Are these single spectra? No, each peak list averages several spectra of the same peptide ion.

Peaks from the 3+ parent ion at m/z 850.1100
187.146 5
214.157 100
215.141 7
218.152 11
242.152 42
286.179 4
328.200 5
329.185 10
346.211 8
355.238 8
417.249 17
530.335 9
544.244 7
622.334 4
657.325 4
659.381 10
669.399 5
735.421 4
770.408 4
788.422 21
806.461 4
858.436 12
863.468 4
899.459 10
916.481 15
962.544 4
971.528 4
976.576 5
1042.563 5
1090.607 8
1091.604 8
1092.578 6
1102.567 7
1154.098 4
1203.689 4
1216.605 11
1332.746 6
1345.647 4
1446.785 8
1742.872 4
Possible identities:
- [+57.0215]-ALLTNVHGLNLENWQEELAQAK, 0.99
Modifications: carbamidomethylation on the N-terminus | Elemental formula: C112H178N32O36 | Calculated monoisotopic mass: 2547.3082 Da | Matched intensity: 86% | Species: Escherichia coli | Order not shown by the fragments: A1-L2, T4-V6, G8-L9, A21-K22
Peak assignments: 187.146 (int(LT-CO)), 214.157 (a2+), 215.141 (int(LT)), 218.152 (y2+), 242.152 (b2+), 328.200 (y3-H2O+), 329.185 (y3-NH3+), 346.211 (y3+), 355.238 (b3+), 417.249 (y4+), 530.335 (y5+), 659.381 (y6+), 669.399 (b6+), 770.408 (y7-H2O+), 788.422 (y7+), 806.461 (b7+), 899.459 (y8-NH3+), 916.481 (y8+), 976.576 (b9+), 1090.607 (b10+), 1091.604 (b10+ iso1), 1102.567 (y9+), 1154.098 (y20++), 1203.689 (b11+), 1216.605 (y10+), 1332.746 (b12+), 1345.647 (y11+), 1446.785 (b13+), 1742.872 (y15+)

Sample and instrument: Organism(s): Escherichia coli. The fragments were produced by HCD.